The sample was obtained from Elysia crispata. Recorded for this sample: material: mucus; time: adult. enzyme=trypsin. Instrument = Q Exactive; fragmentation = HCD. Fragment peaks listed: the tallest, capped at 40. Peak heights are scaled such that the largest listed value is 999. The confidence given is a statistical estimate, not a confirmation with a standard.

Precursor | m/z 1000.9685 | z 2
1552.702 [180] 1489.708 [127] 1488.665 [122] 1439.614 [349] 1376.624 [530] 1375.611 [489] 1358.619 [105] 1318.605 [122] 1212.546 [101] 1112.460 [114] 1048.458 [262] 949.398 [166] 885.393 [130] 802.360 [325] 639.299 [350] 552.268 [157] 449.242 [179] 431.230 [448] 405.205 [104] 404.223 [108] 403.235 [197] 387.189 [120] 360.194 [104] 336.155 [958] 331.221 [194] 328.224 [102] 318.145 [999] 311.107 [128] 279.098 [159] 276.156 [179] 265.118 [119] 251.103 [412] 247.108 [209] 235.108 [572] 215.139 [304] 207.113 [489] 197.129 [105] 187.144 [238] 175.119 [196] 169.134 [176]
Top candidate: AYTLLGGNVYM[+15.9949]YSFEEK
Probability correct: 0.99
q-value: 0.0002 | Order not fixed by the main ion series: A1-Y2, G6-V9, F14-E15, E16-K17
Fragment annotation:
int. TL-CO 187.144
int. TL-H2O 197.129
a2 207.113
int. TL 215.139
b2 235.108
int. YT-H2O 247.108
int. YS 251.103
int. YT 265.118
y2 276.156
int. YM[+15.9949] 311.107
b3-H2O 318.145
int. TLL 328.224
b3 336.155
y3-H2O 387.189
b4-H2O 431.230
b4 449.242
y4 552.268
y5 639.299
y6 802.360
y7 949.398
y8-CH4SO 1048.458
y8 1112.460
y12-CH4SO 1375.611
y12-CH4SO 13C 1376.624
y12 1439.614
y13 1552.702